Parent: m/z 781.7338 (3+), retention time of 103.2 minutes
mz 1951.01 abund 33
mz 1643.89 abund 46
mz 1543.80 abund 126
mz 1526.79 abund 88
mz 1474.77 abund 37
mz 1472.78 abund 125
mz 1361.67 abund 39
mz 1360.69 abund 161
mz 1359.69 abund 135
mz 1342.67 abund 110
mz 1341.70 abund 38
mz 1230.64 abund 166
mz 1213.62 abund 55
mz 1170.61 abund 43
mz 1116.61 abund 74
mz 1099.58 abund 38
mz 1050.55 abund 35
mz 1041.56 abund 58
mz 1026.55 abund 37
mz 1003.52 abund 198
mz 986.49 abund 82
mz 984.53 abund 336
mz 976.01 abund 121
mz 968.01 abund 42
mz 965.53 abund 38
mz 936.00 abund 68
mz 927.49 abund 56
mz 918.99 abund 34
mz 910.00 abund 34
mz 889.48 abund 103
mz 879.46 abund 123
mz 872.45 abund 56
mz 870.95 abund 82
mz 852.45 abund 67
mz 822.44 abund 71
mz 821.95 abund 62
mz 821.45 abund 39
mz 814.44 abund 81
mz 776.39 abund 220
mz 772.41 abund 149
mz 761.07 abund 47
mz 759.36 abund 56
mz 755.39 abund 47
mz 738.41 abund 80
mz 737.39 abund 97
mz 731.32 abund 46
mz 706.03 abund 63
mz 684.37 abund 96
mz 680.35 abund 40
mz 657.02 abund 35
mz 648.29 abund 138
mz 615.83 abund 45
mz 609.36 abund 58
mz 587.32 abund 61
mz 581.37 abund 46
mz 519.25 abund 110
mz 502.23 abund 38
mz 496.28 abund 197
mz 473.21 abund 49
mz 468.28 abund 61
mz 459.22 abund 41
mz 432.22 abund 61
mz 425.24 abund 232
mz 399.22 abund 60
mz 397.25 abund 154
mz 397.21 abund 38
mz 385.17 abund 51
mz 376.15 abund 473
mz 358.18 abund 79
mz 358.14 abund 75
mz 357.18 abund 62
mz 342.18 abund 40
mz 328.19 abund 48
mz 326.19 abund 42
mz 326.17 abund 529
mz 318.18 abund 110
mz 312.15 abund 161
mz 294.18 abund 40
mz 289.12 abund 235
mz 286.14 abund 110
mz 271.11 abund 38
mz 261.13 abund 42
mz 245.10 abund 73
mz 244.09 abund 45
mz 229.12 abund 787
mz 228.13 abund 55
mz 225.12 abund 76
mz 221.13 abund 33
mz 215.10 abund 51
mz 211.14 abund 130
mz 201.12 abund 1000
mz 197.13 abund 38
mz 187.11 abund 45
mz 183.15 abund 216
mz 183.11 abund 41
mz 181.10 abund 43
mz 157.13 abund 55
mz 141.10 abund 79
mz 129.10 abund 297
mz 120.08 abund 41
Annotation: int(PL-CO) at 183.15 | int(DV-CO) at 187.11 | a2 at 201.12 | int(PL) at 211.14 | int(DV) at 215.10 | int(NL) at 228.13 | b2 at 229.12 | int(EN) at 244.09 | int(M(+15.99)P) at 245.10 | int(IM(+15.99)) at 261.13 | int(DVA) at 286.14 | b3-CH4SO at 312.15 | y3 at 318.18 | int(PLD) at 326.17 | int(LDV) at 328.19 | int(NLN) at 342.18 | int(LEN) at 357.18 | b3-H2O at 358.14 | int(IM(+15.99)P) at 358.18 | b3 at 376.15 | int(LDVA) at 399.22 | int(PLDV) at 425.24 | y4 at 432.22 | int(KESN) at 459.22 | b4 at 473.21 | int(PLDVA) at 496.28 | y5-NH3 at 502.23 | y5 at 519.25 | int(PLDVAL) at 609.36 | y11++ at 615.83 | y6 at 648.29 | y12++ at 680.35 | y7-NH3 at 759.36 | y14++ at 772.41 | y7 at 776.39 | y15++ at 821.95 | y15++ isotope at 822.44 | y16-NH3++ at 870.95 | y8-NH3 at 872.45 | y16++ at 879.46 | y8 at 889.48 | y17-NH3++ at 927.49 | y17++ at 936.00 | y18-NH3++ at 976.01 | y9-NH3 at 986.49 | y9 at 1003.52 | y10-NH3 at 1099.58 | y10 at 1116.61 | y11-NH3 at 1213.62 | y11 at 1230.64 | y12-NH3 at 1342.67 | y12 at 1359.69 | y12 isotope at 1360.69 | y13 at 1472.78 | y14-NH3 at 1526.79 | y14 at 1543.80 | y18-NH3 at 1951.01
Putative peptide: DIM(+15.99)PLDVALENLNLKESNKGN, probability 0.99
Theoretical neutral mass: 2342.1788 Da; Mass error: +0.3 ppm; Bond coverage: 17 of 20; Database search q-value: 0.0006; Observed mass: 2342.180 Da

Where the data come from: Enzyme used for proteolysis: Asp-N. The instrument in this experiment was Orbitrap Exploris 480; ions were fragmented by HCD.